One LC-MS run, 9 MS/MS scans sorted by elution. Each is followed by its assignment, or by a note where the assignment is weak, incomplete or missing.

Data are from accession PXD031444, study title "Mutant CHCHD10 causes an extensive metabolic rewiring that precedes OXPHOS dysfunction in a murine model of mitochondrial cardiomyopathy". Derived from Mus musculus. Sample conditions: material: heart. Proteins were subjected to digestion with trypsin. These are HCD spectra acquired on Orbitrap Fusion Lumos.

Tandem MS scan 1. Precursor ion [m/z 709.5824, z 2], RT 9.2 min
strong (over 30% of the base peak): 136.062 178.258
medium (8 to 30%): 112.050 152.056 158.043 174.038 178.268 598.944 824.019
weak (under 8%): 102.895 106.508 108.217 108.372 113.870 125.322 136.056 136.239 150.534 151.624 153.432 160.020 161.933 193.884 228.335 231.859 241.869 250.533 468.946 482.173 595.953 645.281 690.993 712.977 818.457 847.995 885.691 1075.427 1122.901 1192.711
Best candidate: unassigned
Observed mass: 1417.150 Da

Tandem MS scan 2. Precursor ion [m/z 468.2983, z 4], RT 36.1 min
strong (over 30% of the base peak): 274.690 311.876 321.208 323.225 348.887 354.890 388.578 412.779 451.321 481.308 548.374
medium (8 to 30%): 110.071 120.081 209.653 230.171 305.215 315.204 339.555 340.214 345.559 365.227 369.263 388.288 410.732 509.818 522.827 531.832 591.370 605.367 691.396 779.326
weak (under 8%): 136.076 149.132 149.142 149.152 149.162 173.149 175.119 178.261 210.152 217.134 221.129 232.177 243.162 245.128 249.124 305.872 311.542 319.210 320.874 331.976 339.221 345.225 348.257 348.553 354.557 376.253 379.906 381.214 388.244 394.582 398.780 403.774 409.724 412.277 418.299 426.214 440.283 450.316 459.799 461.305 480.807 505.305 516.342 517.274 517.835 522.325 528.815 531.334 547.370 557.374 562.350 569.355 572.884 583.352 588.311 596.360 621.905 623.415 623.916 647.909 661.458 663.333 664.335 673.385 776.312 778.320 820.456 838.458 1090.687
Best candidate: [TMTpro]-K[TMTpro]SHTFLPK[TMTpro]
Probability: 0.85
Runners-up: none in contention
Mods: a TMTpro tag on the N-terminus, a TMTpro tag on K1 and a TMTpro tag on K8 | Precursor mass error: -0.9 ppm | Matched intensity: 45% | Taxon: Mus musculus | Observed mass: 1869.164 Da
Ion assignments: immonium H (110.071), immonium F (120.081), TF-CO internal (221.129), TF internal (249.124), y(2)^2 (274.690), cleaved tag (305.215), b(3)^3 (321.208), b(4)^3 (354.890), b(1)^2 (369.263), b(2)-H2O^2 (403.774), b(2)^2 (412.779), y(1) (451.321), b(3)^2 (481.308), b(4)-H2O^2 (522.827), b(4)^2 (531.832), y(2) (548.374), b(5)-H2O^2 (596.360), b(5)^2 (605.367), y(3) (661.458)

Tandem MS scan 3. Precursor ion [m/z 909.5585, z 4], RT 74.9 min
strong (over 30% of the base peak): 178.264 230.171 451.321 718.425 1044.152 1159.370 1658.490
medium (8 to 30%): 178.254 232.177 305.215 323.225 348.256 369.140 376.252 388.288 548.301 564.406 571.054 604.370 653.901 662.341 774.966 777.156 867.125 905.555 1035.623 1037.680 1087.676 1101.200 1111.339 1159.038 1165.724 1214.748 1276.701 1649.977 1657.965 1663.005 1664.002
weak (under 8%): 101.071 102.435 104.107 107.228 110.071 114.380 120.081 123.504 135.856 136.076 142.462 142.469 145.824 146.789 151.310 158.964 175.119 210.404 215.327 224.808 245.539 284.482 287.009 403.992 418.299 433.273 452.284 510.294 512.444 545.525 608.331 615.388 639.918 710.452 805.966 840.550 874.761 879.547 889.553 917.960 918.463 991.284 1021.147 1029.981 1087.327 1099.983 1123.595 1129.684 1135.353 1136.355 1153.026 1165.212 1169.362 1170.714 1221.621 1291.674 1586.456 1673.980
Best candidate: [TMTpro]-AGDNIK[TMTpro]VEIPVLGRPK[TMTpro]PTVTWK[TMTpro]
Probability: 0.99
Runners-up: none in contention
Mods: a TMTpro tag on the N-terminus, a TMTpro tag on K6, a TMTpro tag on K16 and a TMTpro tag on K22 | Precursor mass error: -0.9 ppm | Matched intensity: 30% | Taxon: Mus musculus | Observed mass: 3634.205 Da
Ion assignments: cleaved tag (305.215), a(1) (348.256), b(1) (376.252), b(2) (433.273), y(1) (451.321), b(3) (548.301), b(6)^2 (604.370), b(7)^2 (653.901), b(4) (662.341), b(8)^2 (718.425), b(9)^2 (774.966), y(15)^3 (777.156), y(10)^2 (889.553), y(19)^3 (1029.981), y(6) (1035.623), y(13)^2 (1044.152), y(21)^3 (1087.327), y(15)^2 (1165.212), y(16)^2 (1214.748)

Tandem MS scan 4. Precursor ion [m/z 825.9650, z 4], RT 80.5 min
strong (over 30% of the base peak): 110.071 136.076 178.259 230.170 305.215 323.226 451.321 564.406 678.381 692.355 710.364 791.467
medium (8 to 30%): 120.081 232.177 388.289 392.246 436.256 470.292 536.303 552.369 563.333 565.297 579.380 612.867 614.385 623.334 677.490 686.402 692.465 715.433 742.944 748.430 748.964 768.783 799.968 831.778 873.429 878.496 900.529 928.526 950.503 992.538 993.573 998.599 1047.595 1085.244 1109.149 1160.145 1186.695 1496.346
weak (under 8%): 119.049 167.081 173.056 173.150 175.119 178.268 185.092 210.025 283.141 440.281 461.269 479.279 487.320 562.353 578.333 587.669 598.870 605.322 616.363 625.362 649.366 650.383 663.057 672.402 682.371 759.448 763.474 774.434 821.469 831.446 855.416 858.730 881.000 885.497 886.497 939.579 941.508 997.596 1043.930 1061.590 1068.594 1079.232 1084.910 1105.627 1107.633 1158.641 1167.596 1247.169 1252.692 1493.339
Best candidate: not identified
Observed mass: 3299.831 Da

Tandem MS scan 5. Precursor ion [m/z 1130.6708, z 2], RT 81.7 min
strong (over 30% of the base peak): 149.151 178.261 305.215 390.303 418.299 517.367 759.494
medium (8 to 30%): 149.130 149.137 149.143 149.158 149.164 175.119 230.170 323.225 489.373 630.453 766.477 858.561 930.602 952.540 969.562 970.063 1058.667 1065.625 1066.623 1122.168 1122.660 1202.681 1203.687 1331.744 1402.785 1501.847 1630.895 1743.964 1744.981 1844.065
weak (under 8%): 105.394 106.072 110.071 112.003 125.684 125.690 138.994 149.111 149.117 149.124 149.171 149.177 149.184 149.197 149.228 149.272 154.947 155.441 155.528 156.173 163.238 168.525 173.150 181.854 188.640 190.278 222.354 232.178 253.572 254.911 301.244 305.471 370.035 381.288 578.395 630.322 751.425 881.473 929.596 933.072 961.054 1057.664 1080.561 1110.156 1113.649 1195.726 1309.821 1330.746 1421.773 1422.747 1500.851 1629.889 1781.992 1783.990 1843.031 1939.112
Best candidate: [TMTpro]-IVIYHRHTNRALAVHR
Probability: 0.50
Runners-up: none in contention
Observed mass: 2259.327 Da
Ion assignments: immonium H (110.071), y(1) (175.119), cleaved tag (305.215), a(1) (390.303), b(1) (418.299), a(2) (489.373), b(2) (517.367), b(3) (630.453), y(11) (1330.746), y(14) (1743.964), y(14) M+1 (1744.981), y(15) (1843.031)

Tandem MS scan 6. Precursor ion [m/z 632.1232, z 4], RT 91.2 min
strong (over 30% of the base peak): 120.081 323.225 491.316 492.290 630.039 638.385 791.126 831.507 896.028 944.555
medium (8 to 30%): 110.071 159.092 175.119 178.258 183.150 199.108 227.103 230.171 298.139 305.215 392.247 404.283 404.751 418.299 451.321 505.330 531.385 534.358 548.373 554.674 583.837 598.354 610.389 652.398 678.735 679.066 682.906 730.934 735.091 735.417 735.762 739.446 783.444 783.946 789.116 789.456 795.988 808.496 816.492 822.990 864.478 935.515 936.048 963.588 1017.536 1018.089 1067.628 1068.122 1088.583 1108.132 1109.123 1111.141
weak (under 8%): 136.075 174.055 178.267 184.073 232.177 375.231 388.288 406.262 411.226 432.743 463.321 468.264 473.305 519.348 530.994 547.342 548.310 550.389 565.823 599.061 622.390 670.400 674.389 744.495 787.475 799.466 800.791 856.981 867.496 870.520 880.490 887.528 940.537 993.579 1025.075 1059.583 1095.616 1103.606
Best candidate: none found
Observed mass: 2524.464 Da

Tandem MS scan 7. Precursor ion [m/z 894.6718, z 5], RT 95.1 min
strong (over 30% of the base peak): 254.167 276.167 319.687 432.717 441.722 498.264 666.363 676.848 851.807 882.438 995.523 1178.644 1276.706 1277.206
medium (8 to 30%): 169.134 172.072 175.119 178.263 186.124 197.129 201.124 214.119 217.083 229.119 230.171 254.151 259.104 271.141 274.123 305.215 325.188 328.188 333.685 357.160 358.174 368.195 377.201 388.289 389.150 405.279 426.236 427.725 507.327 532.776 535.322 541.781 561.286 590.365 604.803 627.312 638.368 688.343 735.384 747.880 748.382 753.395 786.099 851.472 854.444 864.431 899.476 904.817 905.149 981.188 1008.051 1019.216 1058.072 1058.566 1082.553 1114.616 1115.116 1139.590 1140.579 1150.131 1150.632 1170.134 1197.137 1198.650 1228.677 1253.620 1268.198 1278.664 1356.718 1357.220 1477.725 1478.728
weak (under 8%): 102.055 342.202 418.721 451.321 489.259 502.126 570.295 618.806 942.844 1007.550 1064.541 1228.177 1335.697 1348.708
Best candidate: [TMTpro]-M[Oxidation]FMSELSGNVIDIC[Carbamidomethyl]PVGALTSK[TMTpro]PYAFTARPWETR
Probability: 0.75
Runners-up: [TMTpro]-MFM[Oxidation]SELSGNVIDIC[Carbamidomethyl]PVGALTSK[TMTpro]PYAFTARPWETR (prob. 0.10)
Taxon: Mus musculus | Observed mass: 4468.323 Da
Ion assignments under the best match: immonium E (102.055), y(1) (175.119), y(2) (276.167), cleaved tag (305.215), b(2)-CH4SO (535.322), b(3)-CH4SO (666.363), y(5) (688.343), y(12)^2 (747.880), y(12)^2 M+1 (748.382), b(4)-CH4SO (753.395), y(18)^3 (786.099), y(20)^3 (851.472), y(20)^3 M+1 (851.807), b(5)-CH4SO (882.438), y(21)^3 (904.817), y(21)^3 M+1 (905.149), b(6)-CH4SO (995.523), y(14)^2 (1007.550), y(14)^2 M+1 (1008.051), y(15)^2 (1058.072), y(15)^2 M+1 (1058.566), b(7)-CH4SO (1082.553), y(16)^2 (1114.616), y(16)^2 M+1 (1115.116), y(17)^2 (1150.131), y(17)^2 M+1 (1150.632), y(18)-NH3^2 (1170.134), y(18)^2 (1178.644), y(19)^2 (1228.177), y(19)^2 M+1 (1228.677), b(9)-CH4SO (1253.620), y(20)-NH3^2 (1268.198), y(20)^2 (1276.706), y(20)^2 M+1 (1277.206), y(21)^2 (1356.718), y(21)^2 M+1 (1357.220), y(12)-NH3 (1477.725), y(12)-NH3 M+1 (1478.728)

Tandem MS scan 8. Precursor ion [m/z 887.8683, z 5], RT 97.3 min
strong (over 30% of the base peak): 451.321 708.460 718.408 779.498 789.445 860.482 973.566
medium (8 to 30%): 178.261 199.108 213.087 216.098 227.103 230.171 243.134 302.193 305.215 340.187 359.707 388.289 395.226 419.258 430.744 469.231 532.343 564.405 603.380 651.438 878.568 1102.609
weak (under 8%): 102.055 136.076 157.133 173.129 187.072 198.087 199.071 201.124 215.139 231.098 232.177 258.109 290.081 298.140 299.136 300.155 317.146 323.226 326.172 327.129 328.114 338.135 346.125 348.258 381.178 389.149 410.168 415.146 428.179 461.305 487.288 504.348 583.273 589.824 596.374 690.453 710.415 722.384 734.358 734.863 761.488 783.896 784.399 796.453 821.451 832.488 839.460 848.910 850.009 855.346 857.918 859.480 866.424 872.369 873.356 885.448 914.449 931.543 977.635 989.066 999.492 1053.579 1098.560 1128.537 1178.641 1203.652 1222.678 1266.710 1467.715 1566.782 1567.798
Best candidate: [TMTpro]-NLADAAIETNTEDSLEPELENYK[TMTpro]C[Carbamidomethyl]EVVAGSLK[TMTpro]
Probability: 0.99
Runners-up: none in contention
Mods: a TMTpro tag on the N-terminus, a TMTpro tag on K23, carbamidomethylation on C24 and a TMTpro tag on K32 | Precursor mass error: +2.6 ppm | Matched intensity: 73% | Taxon: Mus musculus | Observed mass: 4434.305 Da
Ion assignments: immonium E (102.055), immonium Y (136.076), SL-CO internal (173.129), AD internal (187.072), TN-H2O internal (198.087), EP-CO internal (199.108), SL internal (201.124), ET-H2O internal (213.087), IE-CO internal (215.139), TN internal (216.098), EP internal (227.103), ET internal (231.098), IE internal (243.134), ADA internal (258.109), C[Carbamidomethyl]E internal (290.081), TNT-H2O internal (299.136), LAD internal (300.155), cleaved tag (305.215), TNT internal (317.146), TED-H2O internal (328.114), LEP internal (340.187), TED internal (346.125), C[Carbamidomethyl]EV internal (389.149), b(1) (419.258), y(1) (451.321), LEPE internal (469.231), a(2) (504.348), b(2) (532.343), y(2) (564.405), PELEN internal (583.273), YK[TMTpro] internal (596.374), b(3) (603.380), y(3) (651.438), y(4)-H2O (690.453), y(4) (708.460), NYK[TMTpro] internal (710.415), b(4) (718.408), K[TMTpro]C[Carbamidomethyl]E internal (722.384), y(5)-H2O (761.488), y(5) (779.498), b(5) (789.445), K[TMTpro]C[Carbamidomethyl]EV internal (821.451), a(6) (832.488), ENYK[TMTpro] internal (839.460), y(10)^2 (850.009), b(6) (860.482), y(6) (878.568), YK[TMTpro]C[Carbamidomethyl]E internal (885.448), y(11)^2 (931.543), b(7) (973.566), y(7) (977.635), b(8) (1102.609), b(9) (1203.652), y(16)^2 (1222.678), y(9) (1266.710)

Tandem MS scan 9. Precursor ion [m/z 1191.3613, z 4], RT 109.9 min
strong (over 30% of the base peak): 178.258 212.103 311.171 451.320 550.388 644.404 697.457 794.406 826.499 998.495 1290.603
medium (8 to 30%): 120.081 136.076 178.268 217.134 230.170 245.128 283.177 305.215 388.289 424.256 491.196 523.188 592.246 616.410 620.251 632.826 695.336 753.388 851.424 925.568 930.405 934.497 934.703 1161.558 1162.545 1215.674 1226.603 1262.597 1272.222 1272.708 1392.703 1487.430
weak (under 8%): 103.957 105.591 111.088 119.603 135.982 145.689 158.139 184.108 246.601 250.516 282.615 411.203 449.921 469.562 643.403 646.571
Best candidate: [TMTpro]-M[Oxidation]NEVGFYEPFMDEPNVIPNK[TMTpro]PYTEEELVEFVK[TMTpro]
Probability: 0.90
Runners-up: none in contention
Mods: a TMTpro tag on the N-terminus, oxidation on M1, a TMTpro tag on K20 and a TMTpro tag on K32 | Precursor mass error: +2.2 ppm | Matched intensity: 69% | Taxon: Mus musculus | Observed mass: 4761.416 Da
Ion assignments: immonium F (120.081), immonium Y (136.076), PN-CO internal (184.108), PN internal (212.103), PF-CO internal (217.134), PF internal (245.128), cleaved tag (305.215), PNV internal (311.171), a(1) (424.256), y(1) (451.320), PFMD internal (491.196), FMDE internal (523.188), y(2) (550.388), PNK[TMTpro] internal (644.404), b(3) (695.336), y(3) (697.457), b(4) (794.406), y(4) (826.499), b(5) (851.424), y(5) (925.568), b(6)-CH4SO (934.497), b(6) (998.495), b(7) (1161.558), y(15)^2 (1215.674), b(8)-CH4SO (1226.603), a(8) (1262.597), y(16)^2 (1272.222), b(8) (1290.603)